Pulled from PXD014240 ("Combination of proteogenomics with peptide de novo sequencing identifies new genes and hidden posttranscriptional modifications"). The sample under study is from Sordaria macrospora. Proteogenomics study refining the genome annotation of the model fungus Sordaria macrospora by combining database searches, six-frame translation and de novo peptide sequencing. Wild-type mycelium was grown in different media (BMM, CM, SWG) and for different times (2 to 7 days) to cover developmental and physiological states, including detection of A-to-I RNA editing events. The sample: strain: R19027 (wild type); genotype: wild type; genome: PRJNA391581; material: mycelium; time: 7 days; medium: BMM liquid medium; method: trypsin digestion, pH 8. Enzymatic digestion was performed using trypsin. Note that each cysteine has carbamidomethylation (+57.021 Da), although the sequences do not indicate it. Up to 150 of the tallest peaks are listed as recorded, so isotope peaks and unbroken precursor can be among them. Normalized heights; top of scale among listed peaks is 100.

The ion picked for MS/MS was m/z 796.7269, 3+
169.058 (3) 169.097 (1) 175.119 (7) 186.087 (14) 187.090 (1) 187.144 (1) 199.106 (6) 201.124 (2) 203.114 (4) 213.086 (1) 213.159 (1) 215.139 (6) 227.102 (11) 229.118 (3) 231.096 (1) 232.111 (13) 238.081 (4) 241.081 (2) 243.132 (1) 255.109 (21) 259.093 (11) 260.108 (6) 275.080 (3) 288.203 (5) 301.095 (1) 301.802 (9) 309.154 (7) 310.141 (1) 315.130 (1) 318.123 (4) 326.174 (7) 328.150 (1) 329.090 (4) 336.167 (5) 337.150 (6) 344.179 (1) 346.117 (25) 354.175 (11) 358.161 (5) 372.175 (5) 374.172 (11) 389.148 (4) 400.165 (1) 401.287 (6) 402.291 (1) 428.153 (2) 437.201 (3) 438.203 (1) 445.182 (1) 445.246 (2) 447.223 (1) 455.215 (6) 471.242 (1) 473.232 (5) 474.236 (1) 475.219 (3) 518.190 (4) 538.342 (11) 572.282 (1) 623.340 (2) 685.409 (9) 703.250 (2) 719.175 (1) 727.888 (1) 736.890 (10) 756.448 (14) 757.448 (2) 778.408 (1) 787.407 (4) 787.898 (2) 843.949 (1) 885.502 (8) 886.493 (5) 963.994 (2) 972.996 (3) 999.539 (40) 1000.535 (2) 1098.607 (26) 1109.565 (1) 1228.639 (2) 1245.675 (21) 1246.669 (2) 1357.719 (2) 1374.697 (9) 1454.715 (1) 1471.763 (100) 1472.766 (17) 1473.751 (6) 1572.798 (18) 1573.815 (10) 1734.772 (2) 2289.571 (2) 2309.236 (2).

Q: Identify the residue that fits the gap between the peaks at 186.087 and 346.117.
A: Measured gap 160.030 versus residue mass 160.031: a match to cysteine (C) with carbamidomethylation.

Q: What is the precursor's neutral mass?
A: Computed: 2387.159 Da. Method: (m/z − 1.00728) × 3.

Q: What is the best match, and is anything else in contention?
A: ANCVEEITPEFVNEAFHLLR
P(correct): 0.99

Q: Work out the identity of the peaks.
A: 1471.76 -> y12 | 999.54 -> y8 | 1098.61 -> y9 | 346.12 -> b3 | 1245.68 -> y10 | 1572.80 -> y13 | 1472.77 -> y12 iso1 | 756.45 -> y6 | 186.09 -> b2 | 232.11 -> internal CV-CO | 227.10 -> internal PE | 259.09 -> internal EE | 374.17 -> internal PEF | 538.34 -> y4 | 1573.82 -> y13 iso1 | 685.41 -> y5 | 1374.70 -> y11 | 885.50 -> y7 | 175.12 -> y1 | 260.11 -> internal CV | 199.11 -> internal TP | 215.14 -> internal IT | 401.29 -> y3 | 358.16 -> internal VEE | 288.20 -> y2 | 372.18 -> internal EEI | 389.15 -> internal CVE | 518.19 -> internal CVEE | 329.09 -> b3-NH3 | 318.12 -> a3 | 229.12 -> internal VE | 475.22 -> internal TPEF | 275.08 -> internal NC | 169.06 -> b2-NH3 | 623.34 -> y10++ | 1000.54 -> y8 iso1 | 757.45 -> y6 iso1 | 428.15 -> b4-NH3 | 963.99 -> y16-NH3++ | 241.08 -> internal EE-H2O | 201.12 -> internal VE-CO | 1246.67 -> y10 iso1 | 1228.64 -> y10-NH3 | 1454.72 -> y12-NH3 | 328.15 -> internal TPE | 231.10 -> internal EE-CO | 187.14 -> internal IT-CO | 445.18 -> b4 | 471.24 -> internal VEEI | 778.41 -> y13-NH3++ | 344.18 -> internal EIT | 310.14 -> internal TPE-H2O | 315.13 -> internal NEA | 243.13 -> internal EI | 187.09 -> b2 iso1 | 402.29 -> y3 iso1